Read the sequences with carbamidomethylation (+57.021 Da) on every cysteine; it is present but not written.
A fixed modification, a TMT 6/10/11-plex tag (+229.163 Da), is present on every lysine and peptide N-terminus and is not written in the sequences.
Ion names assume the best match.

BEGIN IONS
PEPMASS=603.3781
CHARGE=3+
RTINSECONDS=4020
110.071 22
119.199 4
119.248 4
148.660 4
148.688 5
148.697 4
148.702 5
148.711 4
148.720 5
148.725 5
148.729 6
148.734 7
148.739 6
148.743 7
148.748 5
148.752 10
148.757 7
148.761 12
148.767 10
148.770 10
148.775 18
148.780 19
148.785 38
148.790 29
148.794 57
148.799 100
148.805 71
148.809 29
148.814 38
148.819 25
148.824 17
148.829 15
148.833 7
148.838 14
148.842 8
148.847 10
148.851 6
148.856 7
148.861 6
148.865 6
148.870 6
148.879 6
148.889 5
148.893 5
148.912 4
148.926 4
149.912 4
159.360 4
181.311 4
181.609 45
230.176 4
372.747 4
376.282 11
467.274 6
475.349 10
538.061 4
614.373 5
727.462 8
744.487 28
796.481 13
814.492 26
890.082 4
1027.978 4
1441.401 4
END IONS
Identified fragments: y5 at 744.487, b6 at 814.492, immonium H at 110.071, b6-H2O at 796.481, y1 at 376.282, y2 at 475.349, b5 at 727.462, b7-H2O++ at 467.274, b4 at 614.373, y5++ at 372.747
Rank 1: VAVDLSHIPTAVK, probability 99%
Modifications: only the fixed ones; Chemical formula: C77[13C]8H144N18[15N]2O22; Precursor error: +8.4 ppm; Protein's organism: Escherichia coli

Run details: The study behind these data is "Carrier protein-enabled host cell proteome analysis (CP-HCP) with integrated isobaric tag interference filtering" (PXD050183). Sample species: Escherichia coli. Sample details: strain: DH5-alpha; material: cell lysate digest; medium: LB broth. Cleavage enzyme: trypsin. Note that the data were acquired on Orbitrap Fusion with HCD fragmentation.